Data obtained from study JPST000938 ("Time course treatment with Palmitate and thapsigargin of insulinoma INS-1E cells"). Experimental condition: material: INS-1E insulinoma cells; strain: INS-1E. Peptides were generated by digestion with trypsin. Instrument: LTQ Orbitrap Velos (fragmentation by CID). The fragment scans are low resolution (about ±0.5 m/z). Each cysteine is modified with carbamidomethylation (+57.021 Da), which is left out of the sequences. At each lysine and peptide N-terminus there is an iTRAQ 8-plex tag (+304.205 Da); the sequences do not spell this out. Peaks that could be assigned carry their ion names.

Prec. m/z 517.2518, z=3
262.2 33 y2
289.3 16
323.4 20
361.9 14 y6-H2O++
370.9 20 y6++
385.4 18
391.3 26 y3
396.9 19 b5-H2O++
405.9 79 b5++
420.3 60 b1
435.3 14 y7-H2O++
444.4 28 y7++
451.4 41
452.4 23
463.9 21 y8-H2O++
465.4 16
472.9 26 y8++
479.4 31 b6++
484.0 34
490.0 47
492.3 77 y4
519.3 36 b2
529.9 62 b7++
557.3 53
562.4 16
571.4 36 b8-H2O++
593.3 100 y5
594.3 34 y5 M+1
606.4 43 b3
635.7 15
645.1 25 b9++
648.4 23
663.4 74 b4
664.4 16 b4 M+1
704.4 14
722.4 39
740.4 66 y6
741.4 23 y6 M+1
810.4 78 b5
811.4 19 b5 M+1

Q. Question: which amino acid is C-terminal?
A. Arginine, i.e. R.

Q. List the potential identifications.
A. DVSGM(ox)FTTESR (confident)

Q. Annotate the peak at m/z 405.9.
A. The annotation at m/z 405.9 is b5++, which stands for the first 5 residues (DVSGM), charge 2+.

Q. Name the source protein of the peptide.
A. Cleavage and polyadenylation specific factor 1 (Cpsf1, A0A0G2JYV2, Rattus norvegicus), residues 699 to 709 (not unique: other genes encoding it, 1).

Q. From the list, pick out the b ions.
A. b1, b2, b3, b4, b5, b6, b7 and b9.

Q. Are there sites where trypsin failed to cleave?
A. Zero missed sites.